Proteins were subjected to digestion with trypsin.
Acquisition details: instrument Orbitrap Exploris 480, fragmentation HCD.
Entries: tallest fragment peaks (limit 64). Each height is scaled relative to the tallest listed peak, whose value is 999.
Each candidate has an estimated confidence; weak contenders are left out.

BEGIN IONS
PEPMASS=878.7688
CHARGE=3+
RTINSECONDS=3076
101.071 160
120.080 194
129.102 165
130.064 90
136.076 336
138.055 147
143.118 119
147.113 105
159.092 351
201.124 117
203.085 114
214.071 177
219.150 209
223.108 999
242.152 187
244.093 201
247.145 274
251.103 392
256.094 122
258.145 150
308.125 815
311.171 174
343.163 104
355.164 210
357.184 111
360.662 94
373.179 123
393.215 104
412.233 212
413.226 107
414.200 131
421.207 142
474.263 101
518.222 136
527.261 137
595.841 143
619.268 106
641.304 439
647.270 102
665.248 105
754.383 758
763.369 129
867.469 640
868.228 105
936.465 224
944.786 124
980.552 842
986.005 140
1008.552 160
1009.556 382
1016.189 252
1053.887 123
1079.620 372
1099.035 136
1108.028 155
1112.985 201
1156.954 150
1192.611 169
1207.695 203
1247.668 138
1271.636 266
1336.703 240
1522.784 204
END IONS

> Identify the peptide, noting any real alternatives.
1. SYGLNEVADYWEQVIILNDHQK (0.99)

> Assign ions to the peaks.
147.113: y1
412.233: y3
527.261: y4
641.304: y5
754.383: y6
867.469: y7
980.552: y8
1079.620: y9
1207.695: y10
1336.703: y11
1522.784: y12
936.465: y15++
986.005: y16++
1192.611: y20++
251.103: b2
308.125: b3
421.207: b4
763.369: b7
129.102: y1-H2O
258.145: y2-NH3
595.841: y10-NH3++
1099.035: y18-NH3++
518.222: b5-NH3
647.270: b6-NH3
223.108: a2
393.215: a4
244.093: internal NE
343.163: internal NEV
414.200: internal GLNE
101.071: Q immonium
136.076: Y immonium
159.092: W immonium

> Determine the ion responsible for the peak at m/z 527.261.
Ion: y4. m/z: 527.261. Corresponds to the last 4 residues (DHQK), charge 1+.

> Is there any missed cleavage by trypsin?
No.